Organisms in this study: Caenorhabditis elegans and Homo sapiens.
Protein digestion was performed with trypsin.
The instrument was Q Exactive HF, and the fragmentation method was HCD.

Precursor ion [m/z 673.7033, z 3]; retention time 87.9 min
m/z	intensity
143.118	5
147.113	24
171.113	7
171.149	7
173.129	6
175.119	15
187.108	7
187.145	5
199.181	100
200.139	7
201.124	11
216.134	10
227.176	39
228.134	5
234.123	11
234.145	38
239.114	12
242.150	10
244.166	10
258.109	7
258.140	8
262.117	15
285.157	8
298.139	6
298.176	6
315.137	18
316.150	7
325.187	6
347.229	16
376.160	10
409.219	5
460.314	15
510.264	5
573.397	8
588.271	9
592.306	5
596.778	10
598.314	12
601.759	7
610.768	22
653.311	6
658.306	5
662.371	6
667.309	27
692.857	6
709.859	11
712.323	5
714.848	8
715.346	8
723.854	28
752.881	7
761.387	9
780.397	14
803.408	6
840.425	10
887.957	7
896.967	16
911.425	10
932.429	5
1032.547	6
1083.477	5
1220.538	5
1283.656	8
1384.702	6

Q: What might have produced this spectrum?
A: LILGTHTSDEQNHLLISK - 99%

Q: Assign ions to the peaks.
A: 147.113 [y1], 234.145 [y2], 347.229 [y3], 460.314 [y4], 573.397 [y5], 1283.656 [y11], 1384.702 [y12], 692.857 [y12²⁺], 761.387 [y13²⁺], 840.425 [y15²⁺], 896.967 [y16²⁺], 598.314 [y16³⁺], 227.176 [b2], 723.854 [b13²⁺], 780.397 [b14²⁺], 216.134 [y2-H2O], 752.881 [y13-NH3²⁺], 887.957 [y16-H2O²⁺], 714.848 [b13-H2O²⁺], 715.346 [b13-NH3²⁺], 199.181 [a2], 143.118 [internal LG-CO], 171.113 [internal LG], 173.129 [internal IS-CO], 201.124 [internal IS], 239.114 [internal TH], 258.109 [internal EQ], 409.219 [internal LGTH]